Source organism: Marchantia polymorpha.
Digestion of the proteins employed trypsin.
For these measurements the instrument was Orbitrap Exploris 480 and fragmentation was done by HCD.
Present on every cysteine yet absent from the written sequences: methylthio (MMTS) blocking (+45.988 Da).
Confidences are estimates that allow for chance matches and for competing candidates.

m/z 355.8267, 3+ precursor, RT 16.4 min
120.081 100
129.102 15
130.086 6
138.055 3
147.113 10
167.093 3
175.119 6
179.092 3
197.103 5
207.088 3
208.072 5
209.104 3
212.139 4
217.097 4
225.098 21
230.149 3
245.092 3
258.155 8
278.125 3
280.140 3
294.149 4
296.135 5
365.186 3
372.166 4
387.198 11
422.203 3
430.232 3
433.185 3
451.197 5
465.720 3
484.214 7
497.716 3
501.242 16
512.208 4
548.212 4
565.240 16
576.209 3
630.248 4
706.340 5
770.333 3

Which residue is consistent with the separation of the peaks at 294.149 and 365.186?
A gap of 71.037 fits alanine (A), residue mass 71.037.

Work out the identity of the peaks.
mz,ion
120.08,imm F
129.10,y1-H2O
130.09,y1-NH3
147.11,y1
197.10,int SH-CO
207.09,int SH-H2O
225.10,int SH
230.15,y2-CH4SO
278.13,b3-H2O
294.15,y2
296.14,b3
365.19,y3
372.17,int SHF
430.23,y4-CH4SO
465.72,y8-CH4SO^2
497.72,y8^2
706.34,y6-CH4SO
770.33,y6

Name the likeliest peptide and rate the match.
#1 ASHFEEAM(ox)K (prob. 0.98)